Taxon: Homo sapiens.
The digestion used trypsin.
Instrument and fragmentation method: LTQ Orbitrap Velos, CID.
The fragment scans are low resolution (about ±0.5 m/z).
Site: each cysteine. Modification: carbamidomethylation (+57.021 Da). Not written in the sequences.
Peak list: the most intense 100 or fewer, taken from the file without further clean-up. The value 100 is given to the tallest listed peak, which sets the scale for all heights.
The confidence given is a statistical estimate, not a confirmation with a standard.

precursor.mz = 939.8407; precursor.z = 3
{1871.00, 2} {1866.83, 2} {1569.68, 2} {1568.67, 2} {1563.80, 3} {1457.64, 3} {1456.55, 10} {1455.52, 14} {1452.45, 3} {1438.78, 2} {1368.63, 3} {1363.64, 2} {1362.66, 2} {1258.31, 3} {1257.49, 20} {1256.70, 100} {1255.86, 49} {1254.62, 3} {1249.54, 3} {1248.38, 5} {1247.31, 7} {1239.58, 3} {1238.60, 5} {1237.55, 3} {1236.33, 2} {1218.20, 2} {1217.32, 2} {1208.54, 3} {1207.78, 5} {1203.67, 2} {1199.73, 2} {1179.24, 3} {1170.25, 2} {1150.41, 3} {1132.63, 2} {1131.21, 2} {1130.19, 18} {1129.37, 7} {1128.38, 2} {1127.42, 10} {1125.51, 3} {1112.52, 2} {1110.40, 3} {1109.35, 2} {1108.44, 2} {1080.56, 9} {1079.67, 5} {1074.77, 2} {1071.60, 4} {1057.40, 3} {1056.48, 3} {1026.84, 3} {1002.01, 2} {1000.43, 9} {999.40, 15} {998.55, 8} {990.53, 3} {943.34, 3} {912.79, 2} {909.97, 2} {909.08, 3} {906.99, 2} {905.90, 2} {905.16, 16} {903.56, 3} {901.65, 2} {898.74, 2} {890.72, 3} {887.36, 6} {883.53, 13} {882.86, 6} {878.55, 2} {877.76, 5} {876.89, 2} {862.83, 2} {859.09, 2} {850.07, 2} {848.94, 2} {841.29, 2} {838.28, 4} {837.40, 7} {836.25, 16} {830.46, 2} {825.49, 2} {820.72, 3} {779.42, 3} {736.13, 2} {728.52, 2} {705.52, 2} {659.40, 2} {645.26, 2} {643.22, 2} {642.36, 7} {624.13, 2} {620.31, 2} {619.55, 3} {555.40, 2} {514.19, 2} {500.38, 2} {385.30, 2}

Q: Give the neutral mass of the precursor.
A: The calculation (m/z − 1.00728) × 3 returns 2816.500 Da.

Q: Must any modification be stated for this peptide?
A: Yes. Mods: a heavy SILAC label on K3 and a heavy SILAC label on R25.

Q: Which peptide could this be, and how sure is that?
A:
1) GLK[Label:13C(6)15N(2)]PGVVYEGQLISIQQYGHQEVTR[Label:13C(6)15N(4)] 0.99

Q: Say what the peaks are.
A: y6 at 779.42 | y7 at 836.25 | y8 at 999.40 | y9 at 1127.42 | y11 at 1368.63 | y12 at 1455.52 | y13 at 1568.67 | y14 2+ at 841.29 | y15 2+ at 905.16 | y16 at 1866.83 | y17 2+ at 998.55 | y20 2+ at 1179.24 | y21 2+ at 1207.78 | y23 3+ at 883.53 | b13 at 1362.66 | y9-H2O at 1109.35 | y9-NH3 at 1110.40 | y10-H2O at 1237.55 | b10-H2O at 990.53 | y22 2+ or y10 at 1255.86 | y7 iso1 at 837.40 | y8 iso1 at 1000.43 | y9 iso1 at 1128.38 | y12 iso1 at 1456.55 | y13 iso1 at 1569.68

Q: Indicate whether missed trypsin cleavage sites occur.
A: There are none.

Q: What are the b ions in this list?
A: b13.